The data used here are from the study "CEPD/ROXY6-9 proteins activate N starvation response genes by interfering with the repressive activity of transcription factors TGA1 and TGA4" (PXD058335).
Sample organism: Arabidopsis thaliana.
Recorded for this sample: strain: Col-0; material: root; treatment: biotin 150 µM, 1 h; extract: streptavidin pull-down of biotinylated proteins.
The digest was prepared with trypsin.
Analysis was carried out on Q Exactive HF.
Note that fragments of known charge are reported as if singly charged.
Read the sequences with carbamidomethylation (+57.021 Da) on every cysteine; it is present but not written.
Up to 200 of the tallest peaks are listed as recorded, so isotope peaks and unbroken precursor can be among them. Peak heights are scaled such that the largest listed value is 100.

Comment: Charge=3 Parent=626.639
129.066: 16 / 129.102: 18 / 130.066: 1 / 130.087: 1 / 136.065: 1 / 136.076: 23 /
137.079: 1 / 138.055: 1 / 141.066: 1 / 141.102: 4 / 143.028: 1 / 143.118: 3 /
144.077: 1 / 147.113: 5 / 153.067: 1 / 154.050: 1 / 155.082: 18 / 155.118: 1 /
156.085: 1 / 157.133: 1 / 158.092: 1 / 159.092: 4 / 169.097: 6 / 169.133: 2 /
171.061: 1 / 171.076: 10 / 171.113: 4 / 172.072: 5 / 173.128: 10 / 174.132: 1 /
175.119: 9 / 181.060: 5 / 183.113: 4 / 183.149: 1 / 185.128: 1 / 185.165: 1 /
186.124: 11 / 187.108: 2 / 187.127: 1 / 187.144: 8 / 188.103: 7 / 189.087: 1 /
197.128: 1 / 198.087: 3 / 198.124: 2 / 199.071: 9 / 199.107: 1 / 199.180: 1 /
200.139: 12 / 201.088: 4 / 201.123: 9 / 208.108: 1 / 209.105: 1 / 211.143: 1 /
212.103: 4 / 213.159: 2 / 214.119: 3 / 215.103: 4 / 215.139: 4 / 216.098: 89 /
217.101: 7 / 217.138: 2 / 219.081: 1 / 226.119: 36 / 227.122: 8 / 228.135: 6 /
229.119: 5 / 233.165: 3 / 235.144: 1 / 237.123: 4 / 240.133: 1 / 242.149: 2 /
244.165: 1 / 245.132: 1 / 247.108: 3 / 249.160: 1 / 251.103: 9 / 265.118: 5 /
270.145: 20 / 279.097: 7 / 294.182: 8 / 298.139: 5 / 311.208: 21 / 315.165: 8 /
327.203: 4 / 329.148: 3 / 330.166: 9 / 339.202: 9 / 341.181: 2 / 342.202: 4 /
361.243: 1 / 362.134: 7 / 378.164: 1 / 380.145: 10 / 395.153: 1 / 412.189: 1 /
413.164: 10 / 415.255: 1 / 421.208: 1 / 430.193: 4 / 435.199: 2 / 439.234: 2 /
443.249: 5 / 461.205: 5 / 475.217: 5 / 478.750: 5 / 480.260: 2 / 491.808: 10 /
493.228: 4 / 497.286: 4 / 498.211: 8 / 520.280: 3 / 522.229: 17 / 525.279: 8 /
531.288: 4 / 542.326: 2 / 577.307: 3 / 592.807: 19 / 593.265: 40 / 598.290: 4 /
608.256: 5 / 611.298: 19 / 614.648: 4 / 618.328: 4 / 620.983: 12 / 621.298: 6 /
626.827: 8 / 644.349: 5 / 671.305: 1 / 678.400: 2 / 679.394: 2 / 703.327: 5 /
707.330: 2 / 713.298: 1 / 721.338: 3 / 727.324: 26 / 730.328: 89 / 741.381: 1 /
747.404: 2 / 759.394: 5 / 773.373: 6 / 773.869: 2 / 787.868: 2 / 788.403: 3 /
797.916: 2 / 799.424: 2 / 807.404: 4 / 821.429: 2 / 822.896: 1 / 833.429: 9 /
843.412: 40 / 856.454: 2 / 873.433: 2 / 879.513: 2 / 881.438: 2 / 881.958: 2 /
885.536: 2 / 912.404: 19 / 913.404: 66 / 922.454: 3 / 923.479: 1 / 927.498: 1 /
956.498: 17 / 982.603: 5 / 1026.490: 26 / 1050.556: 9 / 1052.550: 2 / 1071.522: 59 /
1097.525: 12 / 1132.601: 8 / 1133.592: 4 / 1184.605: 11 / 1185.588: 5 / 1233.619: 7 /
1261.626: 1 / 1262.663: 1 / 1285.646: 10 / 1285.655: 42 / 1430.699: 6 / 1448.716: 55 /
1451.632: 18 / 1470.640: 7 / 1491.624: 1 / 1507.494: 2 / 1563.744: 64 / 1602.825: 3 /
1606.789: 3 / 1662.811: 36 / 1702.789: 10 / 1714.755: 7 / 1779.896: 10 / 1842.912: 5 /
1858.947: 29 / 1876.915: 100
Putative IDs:
1) TNVDYTIDLLHASD[-18.0106]YR (80%)
2) TNVDYTIDLLHAS[-18.0106]DYR (5%)
Precursor neutral mass: 1876.895 Da
Peak annotations for the first candidate: 136.076 [imm. Y], 137.079 [imm. Y 13C], 158.092 [y1-NH3+], 175.119 [y1+], 186.124 [internal NV-CO], 187.108 [internal VD-CO], 187.127 [internal NV-CO 13C], 187.144 [internal TI-CO], 188.103 [a2+], 197.128 [internal TI-H2O], 198.087 [b2-H2O+], 199.071 [b2-NH3+], 201.123 [internal ID-CO], 209.105 [internal HA], 214.119 [internal NV], 215.103 [internal VD], 215.139 [internal TI], 216.098 [b2+], 217.101 [b2+ 13C], 229.119 [internal ID], 237.123 [internal YT-CO], 247.108 [internal YT-H2O], 251.103 [internal DY-CO], 265.118 [internal YT], 279.097 [internal DY], 298.139 [b3-NH3+], 315.165 [b3+], 329.148 [internal NVD], 330.166 [internal TID], 342.202 [internal IDL], 362.134 [internal DYT-H2O], 378.164 [internal VDY], 380.145 [internal DYT], 413.164 [b4-NH3+], 430.193 [b4+], 435.199 [y3+], 443.249 [internal TIDL], 478.750 [y8++], 493.228 [internal DYTI], 522.229 [y4+], 592.807 [y10++], 713.298 [y6-NH3+], 730.328 [y6+], 773.373 [y13-H2O++], 773.869 [y13-H2O++ 13C], 843.412 [y7+], 956.498 [y8+], 1071.522 [y9+], 1184.605 [y10+], 1285.646 [b11+], 1285.655 [y11+], 1430.699 [y12-H2O+], 1448.716 [y12+], 1563.744 [y13+], 1662.811 [y14+]